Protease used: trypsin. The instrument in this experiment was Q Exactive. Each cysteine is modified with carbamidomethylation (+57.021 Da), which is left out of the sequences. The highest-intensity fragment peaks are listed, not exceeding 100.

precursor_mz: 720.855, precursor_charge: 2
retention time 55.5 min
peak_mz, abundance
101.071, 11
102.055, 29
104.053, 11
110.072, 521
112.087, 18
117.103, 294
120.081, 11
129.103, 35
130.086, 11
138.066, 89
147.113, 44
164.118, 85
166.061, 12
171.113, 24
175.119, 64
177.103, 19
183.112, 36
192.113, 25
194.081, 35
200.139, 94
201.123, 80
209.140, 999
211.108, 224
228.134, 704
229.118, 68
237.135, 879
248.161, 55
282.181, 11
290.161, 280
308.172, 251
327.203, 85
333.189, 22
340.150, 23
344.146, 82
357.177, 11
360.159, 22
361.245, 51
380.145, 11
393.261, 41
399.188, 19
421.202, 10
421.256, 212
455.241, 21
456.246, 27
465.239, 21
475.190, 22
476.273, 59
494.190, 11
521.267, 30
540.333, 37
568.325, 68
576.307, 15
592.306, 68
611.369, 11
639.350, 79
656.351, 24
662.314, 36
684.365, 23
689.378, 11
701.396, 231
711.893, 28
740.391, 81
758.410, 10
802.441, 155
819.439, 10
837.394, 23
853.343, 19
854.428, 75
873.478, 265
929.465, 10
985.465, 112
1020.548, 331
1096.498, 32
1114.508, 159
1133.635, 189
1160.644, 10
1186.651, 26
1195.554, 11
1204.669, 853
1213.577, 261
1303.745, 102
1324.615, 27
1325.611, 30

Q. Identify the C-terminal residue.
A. Residue: lysine (K).

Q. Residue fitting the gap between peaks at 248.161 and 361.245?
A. The peaks are 113.084 apart, matching leucine or isoleucine (L/I) with residue mass 113.084.

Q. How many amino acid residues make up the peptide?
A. Number of residues: 12.

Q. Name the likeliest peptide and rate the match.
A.
1) VQVEMNTYDLTK (0.99)

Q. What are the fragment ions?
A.
ion	m/z
immonium Q	101.071
immonium E	102.055
immonium M	104.053
y1-H2O	129.103
y1-NH3	130.086
y1	147.113
a2	200.139
b2-NH3	211.108
b2	228.134
y2	248.161
b3	327.203
internal QVE	357.177
internal VEM	360.159
y3	361.245
internal TYD	380.145
b4	456.246
y4	476.273
internal NTYD	494.190
y11-H2O++	662.314
y6	740.391
y7-NH3	837.394
y7	854.428
y8	985.465
y9-H2O	1096.498
y9	1114.508
y10	1213.577
y11-NH3	1324.615
y11-NH3 M+1	1325.611
Probably mixed in: HVALFATPATVASR [z=2] - y1 175.119, b2 237.135, b3 308.172, y3 333.189, b4 421.256, b5 568.325, y7 701.396, y8 802.441, y9 873.478, y10 1020.548, y11 1133.635, y12 1204.669, y13 1303.745